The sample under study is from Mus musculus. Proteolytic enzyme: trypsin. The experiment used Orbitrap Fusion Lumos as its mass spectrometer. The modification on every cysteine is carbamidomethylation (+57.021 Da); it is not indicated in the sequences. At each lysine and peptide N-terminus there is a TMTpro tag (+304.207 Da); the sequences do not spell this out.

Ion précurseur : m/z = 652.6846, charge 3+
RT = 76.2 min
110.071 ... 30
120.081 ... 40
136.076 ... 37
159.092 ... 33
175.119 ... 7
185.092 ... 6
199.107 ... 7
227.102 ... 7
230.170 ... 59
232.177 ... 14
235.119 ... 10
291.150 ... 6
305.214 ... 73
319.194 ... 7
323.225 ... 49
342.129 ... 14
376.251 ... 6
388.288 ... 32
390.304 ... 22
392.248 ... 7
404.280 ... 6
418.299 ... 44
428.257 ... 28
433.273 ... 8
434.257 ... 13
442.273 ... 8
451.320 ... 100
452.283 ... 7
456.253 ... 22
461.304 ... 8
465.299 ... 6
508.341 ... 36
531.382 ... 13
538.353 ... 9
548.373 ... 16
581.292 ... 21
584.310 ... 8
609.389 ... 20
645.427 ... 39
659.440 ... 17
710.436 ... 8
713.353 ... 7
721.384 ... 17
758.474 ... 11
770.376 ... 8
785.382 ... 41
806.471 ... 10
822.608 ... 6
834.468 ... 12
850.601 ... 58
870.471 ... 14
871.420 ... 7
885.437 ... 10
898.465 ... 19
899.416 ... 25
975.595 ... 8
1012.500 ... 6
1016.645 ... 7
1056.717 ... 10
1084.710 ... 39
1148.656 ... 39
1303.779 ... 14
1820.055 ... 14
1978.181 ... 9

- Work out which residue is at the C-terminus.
  K, lysine.

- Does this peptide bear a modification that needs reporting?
  Yes, the peptide is modified: oxidation on M2.

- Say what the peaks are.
  451.320 (y1); 305.214 (cleaved tag); 785.382 (b4); 120.081 (imm(F)); 136.076 (imm(Y)); 508.341 (y2); 581.292 (b2); 609.389 (y3); 898.465 (b5); 721.384 (b4-CH4SO); 870.471 (a5); 434.257 (b1); 834.468 (b5-CH4SO); 710.436 (y4)

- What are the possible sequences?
  EM[Oxidation]FGLYGQTTGK
Chance of being right: 0.99
Other candidates: none

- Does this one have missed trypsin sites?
  No site was missed.